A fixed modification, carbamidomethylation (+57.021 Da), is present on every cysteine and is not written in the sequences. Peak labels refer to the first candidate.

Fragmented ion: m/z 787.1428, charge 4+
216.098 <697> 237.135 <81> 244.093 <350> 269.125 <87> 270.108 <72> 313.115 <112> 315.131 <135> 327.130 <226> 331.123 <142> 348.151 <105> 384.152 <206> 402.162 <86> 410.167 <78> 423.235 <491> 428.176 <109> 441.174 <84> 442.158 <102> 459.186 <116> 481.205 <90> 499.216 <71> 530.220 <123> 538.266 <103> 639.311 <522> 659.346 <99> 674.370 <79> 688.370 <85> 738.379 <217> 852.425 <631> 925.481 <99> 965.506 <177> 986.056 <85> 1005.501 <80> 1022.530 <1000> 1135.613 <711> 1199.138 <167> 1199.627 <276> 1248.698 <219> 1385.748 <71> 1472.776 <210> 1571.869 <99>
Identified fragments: y3 +FTR = 423.235, y4 +D = 538.266, y5 +T = 639.311, y6 +V = 738.379, y7 +N = 852.425, y8 +I = 965.506, y9 +G = 1022.530, y10 +L = 1135.613, y11 +L = 1248.698, y12 +H = 1385.748, y13 +S = 1472.776, y14 +V = 1571.869, y22²⁺ = 1199.138, b2 +NT = 216.098, b3 +D = 331.123, b4 +Q = 459.186, b5 +A = 530.220, y9-NH3 = 1005.501, b3-H2O = 313.115, b4-H2O = 441.174, b4-NH3 = 442.158, internal DQ = 244.093, internal DQA = 315.131, internal PDN = 327.130, internal DQAS = 402.162, internal PDNT = 428.176, internal PDNTA = 499.216
Top candidate: NTDQASMPDNTAAQKVSHLLGINVTDFTR isolated at M+1 - very likely
Modified residues: none; Formula: C132H214N40O47S; Matched intensity: 83%; Backbone bonds with an ion: 17 of 28; Species: Homo sapiens; Residues the ladder does not order: N1-T2, S6-M7, P8-K15, F27-R29

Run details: Species sampled: Homo sapiens. Sample conditions: material: colon mucosa biopsy; clinical group: rheumatoid arthritis, gastrointestinal healthy; method: label-free LC-MS/MS, Q Exactive Plus, positive DDA. Cleaved with trypsin. Spectra were acquired by HCD fragmentation.